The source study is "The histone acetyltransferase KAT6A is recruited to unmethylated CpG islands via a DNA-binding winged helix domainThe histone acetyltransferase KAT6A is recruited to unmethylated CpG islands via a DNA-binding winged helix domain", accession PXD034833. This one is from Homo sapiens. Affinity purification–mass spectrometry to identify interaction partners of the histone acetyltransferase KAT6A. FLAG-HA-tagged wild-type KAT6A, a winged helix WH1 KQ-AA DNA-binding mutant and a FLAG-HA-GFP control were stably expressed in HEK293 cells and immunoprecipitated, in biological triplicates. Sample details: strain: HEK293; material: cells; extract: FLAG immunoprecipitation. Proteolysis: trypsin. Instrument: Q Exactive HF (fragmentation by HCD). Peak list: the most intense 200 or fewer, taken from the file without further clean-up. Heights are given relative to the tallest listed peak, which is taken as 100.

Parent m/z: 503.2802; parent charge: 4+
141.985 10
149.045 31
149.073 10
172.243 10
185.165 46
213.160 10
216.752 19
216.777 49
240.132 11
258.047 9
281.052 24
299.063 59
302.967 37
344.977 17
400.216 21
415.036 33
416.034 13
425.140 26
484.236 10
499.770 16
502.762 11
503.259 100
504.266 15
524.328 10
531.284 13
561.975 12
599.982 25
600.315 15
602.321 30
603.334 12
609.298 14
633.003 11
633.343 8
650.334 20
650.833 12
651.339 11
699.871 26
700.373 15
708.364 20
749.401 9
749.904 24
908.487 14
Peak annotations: y4 at 524.328, y11++ at 650.334, y12++ +V at 699.871, y13++ +V at 749.401, y16+++ +DGK at 599.982, y17+++ +V at 633.003, b2 +IV at 213.160, a2 at 185.165, int VDGK at 400.216, y16+++ iso1 at 600.315, y17+++ iso1 at 633.343, y11++ iso1 at 650.833, y11++ iso2 at 651.339, y12++ iso1 at 700.373
Rank 1: IVDGKVVSETNDTKVLRH, 90%
Modified residues: none; Calculated monoisotopic mass: 2009.0906 Da; Error: +0.6 ppm; Intensity explained: 27%; Bond coverage: 6 of 17; From protein: Keratin, type I cytoskeletal 18 (KRT18, P05783); Protein positions: 413-430; Order not fixed by the main ion series: D3-K5, S8-K14, V15-H18